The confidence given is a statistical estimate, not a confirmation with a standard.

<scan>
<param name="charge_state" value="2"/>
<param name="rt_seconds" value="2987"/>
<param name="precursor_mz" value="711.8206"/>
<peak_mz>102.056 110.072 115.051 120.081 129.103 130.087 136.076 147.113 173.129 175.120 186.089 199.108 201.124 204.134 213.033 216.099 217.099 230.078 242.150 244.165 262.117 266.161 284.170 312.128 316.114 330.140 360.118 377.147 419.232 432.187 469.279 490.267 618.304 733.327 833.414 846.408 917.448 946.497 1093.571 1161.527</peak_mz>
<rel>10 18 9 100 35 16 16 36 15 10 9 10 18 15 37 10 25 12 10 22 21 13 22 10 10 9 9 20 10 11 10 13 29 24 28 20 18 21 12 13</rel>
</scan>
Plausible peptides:
- FNDEALDGNYHK [very strong]
Modified residues: none
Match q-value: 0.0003
Protein match: Papilin (mig-6, O76840)
Position in protein: 136-147
Protein's organism: Caenorhabditis elegans
Observed mass: 1421.627 Da
Order taken from the database: F1-N2, G8-Y10
Interpreted peaks: 147.113 is y1, 284.170 is y2, 618.304 is y5, 733.327 is y6, 846.408 is y7, 917.448 is y8, 1161.527 is y10, 262.117 is b2, 377.147 is b3, 129.103 is y1-H2O, 130.087 is y1-NH3, 266.161 is y2-H2O, 360.118 is b3-NH3, 230.078 is internal-ND, 316.114 is internal-DEA, 102.056 is immonium E, 110.072 is immonium H, 120.081 is immonium F, 136.076 is immonium Y
Probably co-isolated: GGNTFLSQQAGTNK (2+), giving 115.051 is b2, 330.140 is b4, 833.414 is y8, 946.497 is y9, 1093.571 is y10

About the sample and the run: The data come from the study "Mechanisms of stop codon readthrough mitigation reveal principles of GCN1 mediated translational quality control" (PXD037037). Species in the dataset: Caenorhabditis elegans and Homo sapiens. Digestion: trypsin. Note that the data were acquired on Q Exactive HF with HCD fragmentation.